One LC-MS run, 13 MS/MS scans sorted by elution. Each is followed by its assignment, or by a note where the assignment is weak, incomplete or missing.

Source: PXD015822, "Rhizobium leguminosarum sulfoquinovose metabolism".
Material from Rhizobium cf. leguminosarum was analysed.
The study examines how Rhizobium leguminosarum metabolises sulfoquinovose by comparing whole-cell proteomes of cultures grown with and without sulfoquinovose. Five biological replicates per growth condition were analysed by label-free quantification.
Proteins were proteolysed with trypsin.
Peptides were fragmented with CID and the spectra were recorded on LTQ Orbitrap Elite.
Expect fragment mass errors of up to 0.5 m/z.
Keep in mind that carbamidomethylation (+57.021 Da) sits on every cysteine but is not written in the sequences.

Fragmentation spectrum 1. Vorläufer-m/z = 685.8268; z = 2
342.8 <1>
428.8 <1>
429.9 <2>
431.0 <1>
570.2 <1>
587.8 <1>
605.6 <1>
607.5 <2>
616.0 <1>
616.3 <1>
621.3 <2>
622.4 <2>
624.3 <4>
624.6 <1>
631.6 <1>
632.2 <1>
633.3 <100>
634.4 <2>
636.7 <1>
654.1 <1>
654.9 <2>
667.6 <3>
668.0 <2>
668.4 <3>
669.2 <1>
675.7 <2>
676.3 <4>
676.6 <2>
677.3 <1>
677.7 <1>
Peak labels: none made
Top candidate: unknown

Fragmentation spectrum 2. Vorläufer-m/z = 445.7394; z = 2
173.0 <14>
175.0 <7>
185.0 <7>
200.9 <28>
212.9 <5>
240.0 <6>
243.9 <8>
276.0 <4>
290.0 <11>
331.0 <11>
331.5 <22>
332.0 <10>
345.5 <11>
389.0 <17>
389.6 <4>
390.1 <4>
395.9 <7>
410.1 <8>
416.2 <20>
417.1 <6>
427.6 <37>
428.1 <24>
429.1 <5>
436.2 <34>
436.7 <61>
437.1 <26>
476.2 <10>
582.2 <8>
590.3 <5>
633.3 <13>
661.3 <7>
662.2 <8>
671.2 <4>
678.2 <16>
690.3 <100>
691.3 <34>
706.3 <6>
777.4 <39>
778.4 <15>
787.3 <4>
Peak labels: none made
Top candidate: unknown

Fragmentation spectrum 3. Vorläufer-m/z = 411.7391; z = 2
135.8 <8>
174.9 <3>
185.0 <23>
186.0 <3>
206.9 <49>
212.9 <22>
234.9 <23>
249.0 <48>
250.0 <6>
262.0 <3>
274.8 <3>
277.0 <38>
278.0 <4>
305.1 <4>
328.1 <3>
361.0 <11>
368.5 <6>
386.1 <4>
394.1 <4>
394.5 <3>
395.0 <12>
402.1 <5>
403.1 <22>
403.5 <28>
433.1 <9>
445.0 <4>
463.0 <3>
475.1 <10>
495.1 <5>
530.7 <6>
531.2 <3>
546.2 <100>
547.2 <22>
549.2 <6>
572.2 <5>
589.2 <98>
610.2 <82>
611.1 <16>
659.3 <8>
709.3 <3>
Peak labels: y5 at 546.2 | a2 at 249.0 | b2 at 277.0 | parent-NH3++ at 403.5 | y5 13C at 547.2 | y4 at 433.1 | y6 at 659.3 | y3 at 305.1
Top candidate: YLLQTGK, 55%

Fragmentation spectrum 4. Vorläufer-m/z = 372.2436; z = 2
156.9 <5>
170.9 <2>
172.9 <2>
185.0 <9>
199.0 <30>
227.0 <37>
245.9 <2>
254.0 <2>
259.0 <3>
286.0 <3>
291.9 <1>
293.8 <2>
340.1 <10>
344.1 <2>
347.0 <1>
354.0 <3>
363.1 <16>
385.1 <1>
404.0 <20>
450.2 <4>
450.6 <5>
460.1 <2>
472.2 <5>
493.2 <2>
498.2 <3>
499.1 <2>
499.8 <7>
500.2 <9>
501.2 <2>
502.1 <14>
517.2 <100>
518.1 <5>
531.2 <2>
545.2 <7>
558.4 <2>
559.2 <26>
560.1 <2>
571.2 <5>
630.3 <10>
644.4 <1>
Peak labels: y5 at 517.2 | b2 at 227.0 | a2 at 199.0 | y4 at 404.0 | parent-H2O++ at 363.1 | b3 at 340.1 | y6 at 630.3 | y5-NH3 at 500.2 | y5 13C at 518.1 | y1-H2O at 156.9 | y5++ at 259.0 | b5 at 498.2 | y5-NH3 13C at 501.2
Top candidate: LLLGTAR, 65%

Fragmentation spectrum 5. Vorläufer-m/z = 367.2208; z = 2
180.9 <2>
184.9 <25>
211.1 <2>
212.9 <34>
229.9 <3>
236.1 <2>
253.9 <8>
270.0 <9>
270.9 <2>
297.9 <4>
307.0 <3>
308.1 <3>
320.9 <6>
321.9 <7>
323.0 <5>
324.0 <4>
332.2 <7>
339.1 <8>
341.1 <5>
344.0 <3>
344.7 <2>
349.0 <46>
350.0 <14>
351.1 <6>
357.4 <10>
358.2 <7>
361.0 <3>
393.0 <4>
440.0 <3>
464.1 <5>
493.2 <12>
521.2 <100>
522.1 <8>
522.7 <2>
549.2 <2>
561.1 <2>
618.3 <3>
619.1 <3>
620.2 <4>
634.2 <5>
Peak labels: y5 at 521.2 | b2 at 212.9 | a2 at 184.9 | b3 at 270.0 | y5 13C at 522.1 | y2 at 321.9 | y4 at 464.1 | b4 at 341.1 | y6 at 634.2 | y3 at 393.0
Top candidate: VLGAAFR, 75%

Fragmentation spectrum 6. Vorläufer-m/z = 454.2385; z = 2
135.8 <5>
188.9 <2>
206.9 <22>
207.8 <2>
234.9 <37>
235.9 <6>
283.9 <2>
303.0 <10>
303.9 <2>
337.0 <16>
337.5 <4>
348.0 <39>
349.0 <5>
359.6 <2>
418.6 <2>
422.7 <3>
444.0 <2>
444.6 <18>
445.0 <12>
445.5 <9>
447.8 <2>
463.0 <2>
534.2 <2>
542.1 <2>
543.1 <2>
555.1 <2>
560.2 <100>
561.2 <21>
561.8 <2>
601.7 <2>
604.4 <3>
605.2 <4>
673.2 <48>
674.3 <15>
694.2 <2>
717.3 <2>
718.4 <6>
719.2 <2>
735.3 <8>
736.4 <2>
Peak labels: y5 at 560.2 | y6 at 673.2 | b3 at 348.0 | b2 at 234.9 | a2 at 206.9 | y5 13C at 561.2 | y6++ at 337.0 | y6 13C at 674.3 | imm. Y at 135.8 | a6 at 605.2 | y7++ at 418.6 | y5-H2O at 542.1
Top candidate: AYLPGMQK, 70%

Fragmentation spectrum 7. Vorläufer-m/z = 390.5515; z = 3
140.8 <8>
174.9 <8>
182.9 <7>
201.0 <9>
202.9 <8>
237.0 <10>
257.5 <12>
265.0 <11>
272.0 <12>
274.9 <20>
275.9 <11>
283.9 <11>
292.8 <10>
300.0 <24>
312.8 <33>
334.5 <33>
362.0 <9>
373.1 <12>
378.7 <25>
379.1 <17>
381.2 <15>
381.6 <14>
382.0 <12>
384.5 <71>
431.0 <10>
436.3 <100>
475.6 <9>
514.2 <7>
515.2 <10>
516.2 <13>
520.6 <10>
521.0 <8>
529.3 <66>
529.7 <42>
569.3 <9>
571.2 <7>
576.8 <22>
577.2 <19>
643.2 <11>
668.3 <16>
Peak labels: parent-H2O+++ at 384.5 | y4 at 529.3 | y3 at 373.1 | y4++ at 265.0 | y5 at 643.2
Top candidate: LIHYNRPEK, 30%

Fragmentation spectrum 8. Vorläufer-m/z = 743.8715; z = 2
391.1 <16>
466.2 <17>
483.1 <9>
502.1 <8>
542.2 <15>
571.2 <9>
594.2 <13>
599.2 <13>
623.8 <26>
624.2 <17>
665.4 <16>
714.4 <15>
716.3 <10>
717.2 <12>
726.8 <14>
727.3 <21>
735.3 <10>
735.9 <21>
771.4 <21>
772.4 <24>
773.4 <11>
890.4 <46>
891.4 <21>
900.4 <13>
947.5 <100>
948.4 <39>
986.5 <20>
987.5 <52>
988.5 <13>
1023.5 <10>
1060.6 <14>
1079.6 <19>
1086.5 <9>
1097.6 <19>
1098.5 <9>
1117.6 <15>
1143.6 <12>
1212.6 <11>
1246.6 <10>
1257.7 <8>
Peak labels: y7 at 771.4 | y9 at 986.5 | b12-NH3 at 1079.6 | y3 at 391.1 | y6 at 714.4 | b8 at 716.3 | b6-H2O at 483.1
Top candidate: GTDAGVSQGPLIDEK, 85%

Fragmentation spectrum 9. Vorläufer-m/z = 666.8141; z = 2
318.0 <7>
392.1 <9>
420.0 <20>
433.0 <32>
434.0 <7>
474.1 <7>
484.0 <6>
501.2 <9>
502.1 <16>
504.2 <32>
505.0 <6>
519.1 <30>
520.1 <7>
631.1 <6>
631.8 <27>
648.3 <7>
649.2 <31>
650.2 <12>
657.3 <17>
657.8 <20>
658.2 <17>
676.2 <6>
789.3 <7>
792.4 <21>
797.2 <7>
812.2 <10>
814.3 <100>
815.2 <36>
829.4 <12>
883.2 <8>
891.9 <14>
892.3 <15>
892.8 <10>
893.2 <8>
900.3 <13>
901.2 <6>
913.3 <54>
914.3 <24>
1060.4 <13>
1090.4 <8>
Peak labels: none made
Top candidate: unassigned

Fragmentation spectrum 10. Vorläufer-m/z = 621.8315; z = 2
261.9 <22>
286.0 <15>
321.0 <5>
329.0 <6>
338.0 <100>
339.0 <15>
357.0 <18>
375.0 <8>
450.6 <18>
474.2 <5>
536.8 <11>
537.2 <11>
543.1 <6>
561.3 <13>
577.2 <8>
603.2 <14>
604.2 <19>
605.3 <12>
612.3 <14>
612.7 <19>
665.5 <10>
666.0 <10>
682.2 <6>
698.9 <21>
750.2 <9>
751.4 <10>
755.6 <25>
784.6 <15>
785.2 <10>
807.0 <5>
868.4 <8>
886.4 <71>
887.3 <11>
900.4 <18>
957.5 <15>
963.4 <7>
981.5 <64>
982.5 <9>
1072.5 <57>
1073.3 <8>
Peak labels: y6++ at 338.0 | y8 at 886.4 | b10 at 981.5 | y10 at 1072.5 | y2 at 261.9 | parent-H2O++ at 612.7 | b4 at 357.0 | y9 at 957.5 | b3 at 286.0 | y5 at 561.3 | y10++ at 537.2 | y8 13C at 887.3 | b8-H2O at 751.4 | b10 13C at 982.5 | b9 at 868.4 | y3 at 375.0 | y10 13C at 1073.3 | y11-H2O++ at 577.2 | b10-H2O at 963.4 | b7 at 682.2 | a4 at 329.0 | y4 at 474.2
Top candidate: AVDAPDISVIKD, 99%

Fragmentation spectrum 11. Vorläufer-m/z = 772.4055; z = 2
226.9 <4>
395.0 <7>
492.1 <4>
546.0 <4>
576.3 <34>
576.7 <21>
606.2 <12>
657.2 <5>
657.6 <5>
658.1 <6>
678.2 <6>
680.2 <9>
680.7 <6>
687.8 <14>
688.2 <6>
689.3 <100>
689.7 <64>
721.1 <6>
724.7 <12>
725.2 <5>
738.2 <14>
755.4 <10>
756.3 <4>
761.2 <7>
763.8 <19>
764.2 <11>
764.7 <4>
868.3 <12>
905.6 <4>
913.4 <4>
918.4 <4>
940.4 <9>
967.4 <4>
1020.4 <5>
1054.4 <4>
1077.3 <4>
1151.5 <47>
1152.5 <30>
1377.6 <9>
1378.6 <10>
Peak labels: none made
Top candidate: none found

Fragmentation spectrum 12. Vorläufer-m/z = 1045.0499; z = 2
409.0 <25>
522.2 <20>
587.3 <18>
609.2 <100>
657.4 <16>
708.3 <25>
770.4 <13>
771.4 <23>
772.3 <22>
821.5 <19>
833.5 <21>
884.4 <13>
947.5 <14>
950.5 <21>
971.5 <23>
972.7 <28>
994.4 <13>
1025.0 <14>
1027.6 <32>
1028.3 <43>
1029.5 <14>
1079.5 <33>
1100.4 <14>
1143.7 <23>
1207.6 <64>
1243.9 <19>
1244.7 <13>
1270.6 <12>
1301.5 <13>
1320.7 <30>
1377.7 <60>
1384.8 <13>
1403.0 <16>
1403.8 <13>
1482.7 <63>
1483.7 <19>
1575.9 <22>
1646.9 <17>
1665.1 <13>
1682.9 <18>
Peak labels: none made
Top candidate: not identified

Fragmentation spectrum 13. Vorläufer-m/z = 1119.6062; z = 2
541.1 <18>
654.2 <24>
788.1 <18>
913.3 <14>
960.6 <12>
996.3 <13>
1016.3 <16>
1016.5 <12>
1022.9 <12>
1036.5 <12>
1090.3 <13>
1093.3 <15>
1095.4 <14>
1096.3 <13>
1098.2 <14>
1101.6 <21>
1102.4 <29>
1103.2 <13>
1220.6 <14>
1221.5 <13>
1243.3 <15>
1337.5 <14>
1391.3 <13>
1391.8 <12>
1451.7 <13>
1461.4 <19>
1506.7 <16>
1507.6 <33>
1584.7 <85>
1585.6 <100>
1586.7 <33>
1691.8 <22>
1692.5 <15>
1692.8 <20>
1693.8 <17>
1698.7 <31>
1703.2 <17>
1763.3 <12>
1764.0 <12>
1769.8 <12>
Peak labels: none made
Top candidate: not identified